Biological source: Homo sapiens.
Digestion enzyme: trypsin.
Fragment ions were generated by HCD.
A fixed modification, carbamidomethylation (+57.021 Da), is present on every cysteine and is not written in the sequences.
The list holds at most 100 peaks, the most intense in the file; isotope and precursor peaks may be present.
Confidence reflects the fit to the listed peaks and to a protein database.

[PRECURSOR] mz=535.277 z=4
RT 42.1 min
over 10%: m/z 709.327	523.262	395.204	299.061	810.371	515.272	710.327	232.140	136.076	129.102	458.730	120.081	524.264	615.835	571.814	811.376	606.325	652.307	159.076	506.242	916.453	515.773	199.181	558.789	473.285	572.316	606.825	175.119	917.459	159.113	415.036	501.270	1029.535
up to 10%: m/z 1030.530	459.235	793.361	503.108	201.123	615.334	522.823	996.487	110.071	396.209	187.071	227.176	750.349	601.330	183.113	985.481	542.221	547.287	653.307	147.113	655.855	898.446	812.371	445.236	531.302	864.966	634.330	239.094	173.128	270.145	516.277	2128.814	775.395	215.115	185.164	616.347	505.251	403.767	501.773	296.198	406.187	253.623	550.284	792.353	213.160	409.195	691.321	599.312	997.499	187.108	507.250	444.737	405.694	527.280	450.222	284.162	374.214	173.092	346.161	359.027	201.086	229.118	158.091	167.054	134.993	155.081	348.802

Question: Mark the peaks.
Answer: 175.119 -> y1 | 232.140 -> y2 | 395.204 -> y3 | 523.262 -> y4 | 652.307 -> y5 | 709.327 -> y6 | 810.371 -> y7 | 405.694 -> y7(2+) | 996.487 -> y9 | 409.195 -> b7(2+) | 916.453 -> b8 | 458.730 -> b8(2+) | 1029.535 -> b9 | 515.272 -> b9(2+) | 571.814 -> b10(2+) | 615.334 -> b11(2+) | 158.091 -> y1-NH3 | 215.115 -> y2-NH3 | 505.251 -> y4-H2O | 506.242 -> y4-NH3 | 253.623 -> y4-NH3(2+) | 691.321 -> y6-H2O | 346.161 -> y6-H2O(2+) | 792.353 -> y7-H2O | 793.361 -> y7-NH3 | 898.446 -> b8-H2O | 450.222 -> b8-NH3(2+) | 606.325 -> b11-H2O(2+) | 655.855 -> b12-H2O(2+) | 159.076 -> int. TG | 159.113 -> int. SV-CO | 173.128 -> int. LS-CO | 183.113 -> int. LS-H2O | 185.164 -> int. VL-CO | 187.071 -> int. GE | 187.108 -> int. SV | 199.181 -> int. LL-CO | 201.123 -> int. LS | 213.160 -> int. VL | 227.176 -> int. LL | 229.118 -> int. EV | 110.071 -> Imm-H | 120.081 -> Imm-F | 136.076 -> Imm-Y | 396.209 -> y3 isotope | 459.235 -> b8(2+) isotope | 507.250 -> y4-NH3 isotope | 515.773 -> b9(2+) isotope | 516.277 -> b9(2+) 2nd isotope | 524.264 -> y4 isotope | 572.316 -> b10(2+) isotope | 606.825 -> b11-H2O(2+) isotope | 653.307 -> y5 isotope | 710.327 -> y6 isotope | 811.376 -> y7 isotope | 917.459 -> b8 isotope | 1030.530 -> b9 isotope

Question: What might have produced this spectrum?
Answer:
* FKHSSTEVLLSVTGEQYGR [98%]

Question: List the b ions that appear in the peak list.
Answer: b7, b8, b9, b10 and b11.